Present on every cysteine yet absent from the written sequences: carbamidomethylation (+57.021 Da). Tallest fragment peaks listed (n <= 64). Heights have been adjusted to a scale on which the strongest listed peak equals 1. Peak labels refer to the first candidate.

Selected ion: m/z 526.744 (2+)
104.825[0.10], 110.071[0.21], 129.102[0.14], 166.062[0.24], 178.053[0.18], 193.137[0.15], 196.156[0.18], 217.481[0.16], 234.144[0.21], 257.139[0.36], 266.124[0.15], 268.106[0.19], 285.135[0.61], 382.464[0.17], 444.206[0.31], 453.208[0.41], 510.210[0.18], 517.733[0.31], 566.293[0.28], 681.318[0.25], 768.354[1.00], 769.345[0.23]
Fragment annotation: 566.293 [y4]; 681.318 [y5 +D]; 768.354 [y6 +S]; 453.208 [y7^2+ +H]; 285.135 [b2 +FH]; 444.206 [y7-18^2+]; 257.139 [a2]; 517.733 [parent-18^2+]; 110.071 [imm. H]
Assignment: FHSDEYVR, probability 99%
Modified residues: none
Calculated mass: 1051.4723 Da
Explained intensity: 62%
Bond coverage: 4 of 7
Precursor neutral mass: 1051.473 Da
Order not fixed by the main ion series: E5-R8

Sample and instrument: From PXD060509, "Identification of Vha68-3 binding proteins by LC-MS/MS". The sample under study is from Drosophila melanogaster. Sample details: strain: S2 cell line; material: cells; extract: anti-HA immunoprecipitate, in-gel digest. Digestion: trypsin. MS instrument: Orbitrap Fusion Lumos. The peak lists were processed by MaxQuant, which moves fragments of known charge to their 1+ m/z.